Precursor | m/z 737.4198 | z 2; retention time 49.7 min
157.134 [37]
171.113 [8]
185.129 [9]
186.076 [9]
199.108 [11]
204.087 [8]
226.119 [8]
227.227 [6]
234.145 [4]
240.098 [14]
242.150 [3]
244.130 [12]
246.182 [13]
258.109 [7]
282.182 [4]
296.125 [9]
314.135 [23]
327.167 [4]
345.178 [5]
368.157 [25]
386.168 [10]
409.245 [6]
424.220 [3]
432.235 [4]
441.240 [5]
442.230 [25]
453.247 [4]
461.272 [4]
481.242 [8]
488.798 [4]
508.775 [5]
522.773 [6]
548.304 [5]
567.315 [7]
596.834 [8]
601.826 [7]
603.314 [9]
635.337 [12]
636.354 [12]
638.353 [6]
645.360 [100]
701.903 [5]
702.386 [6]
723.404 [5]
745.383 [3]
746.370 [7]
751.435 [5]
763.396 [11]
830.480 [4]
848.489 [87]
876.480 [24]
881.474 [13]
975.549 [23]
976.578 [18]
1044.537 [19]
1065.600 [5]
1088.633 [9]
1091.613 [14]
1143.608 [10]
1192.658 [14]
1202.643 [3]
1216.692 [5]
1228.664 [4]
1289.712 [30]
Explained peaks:
246.182: y2 +VK
409.245: y3 +Y
567.315: y5 +SA
638.353: y6 +A
751.435: y7 +L
848.489: y8 +P
976.578: y9 +K
488.798: y9^2
1091.613: y10 +D
1192.658: y11 +T
596.834: y11^2
1289.712: y12 +P
645.360: y12^2
701.903: y13^2 +L
185.129: b2 +AL
282.182: b3 +P
723.404: b7
1065.600: b11
1228.664: b12 +Y
830.480: y8-H2O
636.354: y12-H2O^2
157.134: a2
171.113: int. PT-CO
199.108: int. PT
244.130: int. DK
296.125: int. PTD-H2O
314.135: int. PTD
327.167: int. TDK-H2O
345.178: int. TDK
442.230: int. PTDK
603.314: int. PLASAY
Peptide call: ALPTDKPLASAYVK
Chance of being right: 0.99
Modified residues: none
Elemental formula: C68H112N16O20
Calculated monoisotopic mass: 1472.8239 Da
Intensity explained: 63%
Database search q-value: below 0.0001
Precursor neutral mass: 1472.825 Da
Residues whose order the peaks leave open: S10-A11, V13-K14

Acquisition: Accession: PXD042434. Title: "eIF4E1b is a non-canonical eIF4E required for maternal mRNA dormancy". The sample material stems from Danio rerio. Digestion protease: trypsin. Peptide fragmentation: HCD.